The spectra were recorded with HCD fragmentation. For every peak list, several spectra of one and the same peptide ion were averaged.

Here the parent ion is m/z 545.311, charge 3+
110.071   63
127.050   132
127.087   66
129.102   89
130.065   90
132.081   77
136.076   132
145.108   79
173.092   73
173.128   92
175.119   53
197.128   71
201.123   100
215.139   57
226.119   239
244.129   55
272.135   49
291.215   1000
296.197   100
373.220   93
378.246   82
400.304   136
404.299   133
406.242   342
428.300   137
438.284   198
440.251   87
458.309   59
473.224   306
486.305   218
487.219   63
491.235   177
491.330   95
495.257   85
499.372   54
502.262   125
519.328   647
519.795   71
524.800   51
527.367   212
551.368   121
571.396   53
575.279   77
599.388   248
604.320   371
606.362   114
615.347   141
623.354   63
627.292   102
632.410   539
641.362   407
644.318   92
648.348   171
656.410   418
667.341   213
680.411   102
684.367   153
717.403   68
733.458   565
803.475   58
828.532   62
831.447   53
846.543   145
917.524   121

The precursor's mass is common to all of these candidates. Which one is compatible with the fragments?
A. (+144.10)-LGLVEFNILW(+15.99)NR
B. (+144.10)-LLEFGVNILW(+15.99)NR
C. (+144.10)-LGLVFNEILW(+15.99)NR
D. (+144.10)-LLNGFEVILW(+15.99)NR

The answer is A, (+144.10)-LGLVEFNILW(+15.99)NR.

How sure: 0.99
Peak annotations: {"b_5": 656.410, "y_4": 604.320, "y_3-H2O": 473.224, "b_4": 527.367, "y_3": 491.235, "b_3": 428.300, "a_3": 400.304, "b_7": 917.524, "whole tag": 145.108, "y_5": 717.403, "b_6": 803.475, "a_4": 499.372, "y_1": 175.119, "y_6": 831.447, "y_2-NH3": 272.135}